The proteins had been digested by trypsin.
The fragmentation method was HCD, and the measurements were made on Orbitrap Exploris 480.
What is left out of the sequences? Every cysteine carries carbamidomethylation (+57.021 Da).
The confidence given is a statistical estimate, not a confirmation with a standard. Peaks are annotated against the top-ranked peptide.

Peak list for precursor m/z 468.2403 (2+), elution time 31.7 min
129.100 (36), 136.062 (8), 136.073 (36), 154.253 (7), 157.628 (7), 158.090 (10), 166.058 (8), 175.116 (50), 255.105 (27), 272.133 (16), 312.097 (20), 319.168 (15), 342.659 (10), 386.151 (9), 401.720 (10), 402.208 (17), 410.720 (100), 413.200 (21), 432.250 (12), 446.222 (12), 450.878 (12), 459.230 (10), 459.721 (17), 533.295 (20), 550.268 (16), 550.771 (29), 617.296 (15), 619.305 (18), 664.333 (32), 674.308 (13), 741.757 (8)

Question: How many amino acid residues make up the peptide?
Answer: Its length is 8 residues.

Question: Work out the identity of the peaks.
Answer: 158.090 (y1-NH3) | 175.116 (y1) | 255.105 (b2-NH3) | 272.133 (b2) | 319.168 (y3) | 402.208 (y7-NH3++) | 410.720 (y7++) | 432.250 (y4) | 459.230 (prec-H2O++) | 459.721 (prec-NH3++) | 533.295 (y5) | 617.296 (b5) | 664.333 (y6)

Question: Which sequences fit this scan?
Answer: DRMTLGSR (confident)

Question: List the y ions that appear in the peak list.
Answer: y1, y3, y4, y5, y6 and y7.

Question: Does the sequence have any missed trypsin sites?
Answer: The number of missed sites is 1: after R2.

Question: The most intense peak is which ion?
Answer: m/z 410.720 corresponds to y7++, i.e. the last 7 residues (RMTLGSR), charge 2+.